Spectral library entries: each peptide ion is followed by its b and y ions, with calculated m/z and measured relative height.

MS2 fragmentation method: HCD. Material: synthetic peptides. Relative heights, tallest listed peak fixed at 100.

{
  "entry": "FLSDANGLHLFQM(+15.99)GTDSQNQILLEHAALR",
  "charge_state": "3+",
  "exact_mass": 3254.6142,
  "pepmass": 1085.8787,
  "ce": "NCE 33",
  "mz": [175.119,261.160,288.203,359.240,405.235,430.277,461.777,463.219,518.319,567.336,639.370,696.379,809.463,922.547,955.463,1035.631,1068.547,1111.003,1163.690,1215.616,1277.732,1343.674],
  "intensity": [29,26,12,9,8,17,9,11,10,47,10,40,62,100,14,51,18,10,26,14,26,12],
  "ion": ["y1+","b2+","y2+","y3+","y7++","y4+","y8++","b4+","y9++","y5+","y11++","y6+","y7+","y8+","b9+","y9+","b10+","b20++","y10+","b11+","y11+","b12+"]
}

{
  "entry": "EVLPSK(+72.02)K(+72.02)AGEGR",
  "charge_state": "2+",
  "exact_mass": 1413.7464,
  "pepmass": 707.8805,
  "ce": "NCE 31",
  "mz": [175.119,229.118,232.140,342.202,345.182,361.183,418.204,439.255,445.241,488.757,489.242,537.283,593.825,643.359,689.358,726.403,889.474,976.506,1054.578,1073.559,1186.643],
  "intensity": [18,65,12,5,1,2,14,1,8,5,19,100,23,4,21,1,8,18,1,85,10],
  "ion": ["y1+","b2+","y2+","b3+","y6++","y3+","y4+","b4+","y7++","y8++","y5+","y9++","y10++","y11++","y6+","b6+","y7+","y8+","b9+","y9+","y10+"]
}

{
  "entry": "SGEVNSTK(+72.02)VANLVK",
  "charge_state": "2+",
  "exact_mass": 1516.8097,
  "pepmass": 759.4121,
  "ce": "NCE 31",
  "mz": [145.061,147.113,246.181,274.103,359.265,373.172,473.308,487.215,544.345,573.330,574.247,643.414,687.385,843.530,875.411,944.578,974.479,1031.609,1045.516,1145.652,1244.721],
  "intensity": [28,42,8,100,6,16,17,8,30,5,1,22,3,26,1,21,1,25,3,36,8],
  "ion": ["b2+","y1+","y2+","b3+","y3+","b4+","y4+","b5+","y5+","y10++","b6+","y6+","y12++","y7+","b8+","y8+","b9+","y9+","b10+","y10+","y11+"]
}

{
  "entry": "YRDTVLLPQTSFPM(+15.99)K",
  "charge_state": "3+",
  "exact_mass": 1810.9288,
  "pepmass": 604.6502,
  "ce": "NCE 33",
  "mz": [147.113,294.148,320.172,374.703,391.201,427.707,435.199,476.234,532.776,536.246,538.269,625.301,635.315,711.375,726.349,748.399,854.408,861.483,951.460,1064.544,1086.594],
  "intensity": [10,3,3,1,49,1,2,33,1,5,7,9,37,12,26,100,9,77,27,1,1],
  "ion": ["y1+","y2+","b2+","b6++","y3+","y7++","b3+","y8++","y9++","b4+","y4+","y5+","b5+","b12++","y6+","b6+","y7+","b7+","y8+","y9+","b9+"]
}

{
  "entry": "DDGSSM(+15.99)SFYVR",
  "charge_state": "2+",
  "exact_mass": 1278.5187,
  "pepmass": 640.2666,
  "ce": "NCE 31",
  "mz": [175.119,231.061,274.187,288.083,375.115,409.697,437.251,453.213,584.319,609.182,671.351,818.387,905.419,1006.346],
  "intensity": [100,37,59,25,14,2,27,9,15,1,66,18,24,1],
  "ion": ["y1+","b2+","y2+","b3+","b4+","y6++","y3+","y7++","y4+","b6+","y5+","y6+","y7+","b9+"]
}

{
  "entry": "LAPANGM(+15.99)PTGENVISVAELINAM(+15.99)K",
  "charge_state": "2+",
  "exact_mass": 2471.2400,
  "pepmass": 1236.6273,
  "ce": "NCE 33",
  "mz": [147.113,185.128,294.148,353.218,365.185,479.228,592.312,705.396,905.476,1091.577,1204.661],
  "intensity": [27,17,57,36,72,100,28,19,47,64,40],
  "ion": ["y1+","b2+","y2+","b4+","y3+","y4+","y5+","y6+","y8+","y10+","y11+"]
}

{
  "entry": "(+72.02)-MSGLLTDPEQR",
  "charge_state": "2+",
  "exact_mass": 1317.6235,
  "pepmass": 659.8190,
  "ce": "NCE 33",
  "mz": [175.119,291.101,348.122,461.206,644.300,745.348,858.432,971.516,1028.537],
  "intensity": [15,50,86,17,18,60,100,3,3],
  "ion": ["y1+","b2+","b3+","b4+","y5+","y6+","y7+","y8+","y9+"]
}

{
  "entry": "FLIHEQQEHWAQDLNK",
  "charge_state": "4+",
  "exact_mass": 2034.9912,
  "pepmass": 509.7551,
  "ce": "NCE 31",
  "mz": [147.113,261.156,261.160,374.240,374.244,384.706,506.254,511.303,554.925,554.927,581.786,592.620,592.622,617.325,630.315,630.636,640.345,688.362,698.834,710.344,763.355,831.885,831.887,874.442,888.427,888.429,896.462,1011.501,1268.602,1525.703],
  "intensity": [100,36,36,14,14,2,12,8,57,57,6,9,9,13,44,41,5,11,15,16,32,16,16,15,6,6,2,8,2,5],
  "ion": ["y1+","y2+","b2+","y3+","b3+","b6++","y8++","b4+","y13+++","b13+++","b9++","y14+++","b14+++","y5+","y15+++","b15+++","b5+","y6+","y11++","b11++","y12++","y13++","b13++","y7+","y14++","b14++","b7+","y8+","y10+","y12+"]
}

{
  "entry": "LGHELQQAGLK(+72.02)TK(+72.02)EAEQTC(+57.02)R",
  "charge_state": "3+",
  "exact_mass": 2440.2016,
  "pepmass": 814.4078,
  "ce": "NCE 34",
  "mz": [175.119,308.172,437.214,550.298,678.357,806.416,877.453,934.474,1047.558,1247.674,1348.722],
  "intensity": [100,15,33,22,40,42,51,51,65,28,13],
  "ion": ["y1+","b3+","b4+","b5+","b6+","b7+","b8+","b9+","b10+","b11+","b12+"]
}